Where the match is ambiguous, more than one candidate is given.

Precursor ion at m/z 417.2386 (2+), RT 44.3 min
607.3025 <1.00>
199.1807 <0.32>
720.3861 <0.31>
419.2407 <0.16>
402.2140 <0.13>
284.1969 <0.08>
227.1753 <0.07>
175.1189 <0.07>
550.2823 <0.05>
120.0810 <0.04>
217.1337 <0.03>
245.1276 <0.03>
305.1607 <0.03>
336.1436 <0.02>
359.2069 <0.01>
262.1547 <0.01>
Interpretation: ILGMPFR (prob. 0.99)
Mass error: -0.3 ppm; Share of listed intensity explained: 98%; Bonds covered: 5 of 6; Order not shown by the fragments: P5-F6
Marked peaks: {"120.08": "F immonium", "175.12": "y1", "199.18": "a2", "217.13": "int. PF-CO", "227.18": "b2", "245.13": "int. PF", "284.20": "b3", "305.16": "y2-NH3", "402.21": "y3-NH3", "419.24": "y3", "550.28": "y4", "607.30": "y5", "720.39": "y6"}

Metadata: Source species: Homo sapiens. Proteolysis: trypsin. Precursors were fragmented using HCD.